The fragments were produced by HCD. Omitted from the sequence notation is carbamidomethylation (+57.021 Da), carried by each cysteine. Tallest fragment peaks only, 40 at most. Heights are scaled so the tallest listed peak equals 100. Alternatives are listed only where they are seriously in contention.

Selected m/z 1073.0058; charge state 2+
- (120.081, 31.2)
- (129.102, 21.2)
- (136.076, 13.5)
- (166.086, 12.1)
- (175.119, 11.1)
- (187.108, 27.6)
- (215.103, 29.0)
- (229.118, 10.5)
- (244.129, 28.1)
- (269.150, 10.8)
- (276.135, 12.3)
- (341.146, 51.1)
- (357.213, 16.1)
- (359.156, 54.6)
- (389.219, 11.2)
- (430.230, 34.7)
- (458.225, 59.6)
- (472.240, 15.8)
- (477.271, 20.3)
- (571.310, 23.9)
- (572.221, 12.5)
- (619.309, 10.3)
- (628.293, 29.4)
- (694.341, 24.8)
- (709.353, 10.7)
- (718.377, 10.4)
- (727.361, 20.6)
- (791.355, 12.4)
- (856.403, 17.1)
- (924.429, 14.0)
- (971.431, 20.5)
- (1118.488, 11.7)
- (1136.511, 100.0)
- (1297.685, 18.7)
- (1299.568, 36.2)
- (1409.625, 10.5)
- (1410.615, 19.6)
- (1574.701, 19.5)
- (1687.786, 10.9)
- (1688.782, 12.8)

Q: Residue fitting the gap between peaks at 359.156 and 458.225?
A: Spacing 99.069 -> valine (V), residue mass 99.068.

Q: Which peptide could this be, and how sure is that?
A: DVSGVLFQYPDTEGKVEDF, probability 99%

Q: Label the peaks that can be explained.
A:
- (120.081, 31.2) imm. F
- (129.102, 21.2) n/a
- (136.076, 13.5) imm. Y
- (166.086, 12.1) y1
- (175.119, 11.1) n/a
- (187.108, 27.6) a2
- (215.103, 29.0) b2
- (229.118, 10.5) internal-VE
- (244.129, 28.1) internal-VSG
- (269.150, 10.8) n/a
- (276.135, 12.3) internal-FQ
- (341.146, 51.1) b4-H2O
- (357.213, 16.1) internal-KVE
- (359.156, 54.6) b4
- (389.219, 11.2) internal-LFQ
- (430.230, 34.7) a5
- (458.225, 59.6) b5
- (472.240, 15.8) internal-KVED
- (477.271, 20.3) n/a
- (571.310, 23.9) b6
- (572.221, 12.5) n/a
- (619.309, 10.3) y5-H2O
- (628.293, 29.4) internal-PDTEGK
- (694.341, 24.8) y6
- (709.353, 10.7) n/a
- (718.377, 10.4) b7
- (727.361, 20.6) n/a
- (791.355, 12.4) n/a
- (856.403, 17.1) n/a
- (924.429, 14.0) y8
- (971.431, 20.5) n/a
- (1118.488, 11.7) n/a
- (1136.511, 100.0) y10
- (1297.685, 18.7) n/a
- (1299.568, 36.2) y11
- (1409.625, 10.5) y12-H2O
- (1410.615, 19.6) y12-NH3
- (1574.701, 19.5) y13
- (1687.786, 10.9) y14
- (1688.782, 12.8) y14 M+1

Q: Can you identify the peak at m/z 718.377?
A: m/z 718.377: b7, the first 7 residues (DVSGVLF), charge 1+.

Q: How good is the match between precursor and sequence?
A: The calculated m/z comes out at 1073.0048, for an error of +1.0 ppm.

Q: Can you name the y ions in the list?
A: y1, y6, y8, y10, y11, y13 and y14.

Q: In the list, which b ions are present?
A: b2, b4, b5, b6 and b7.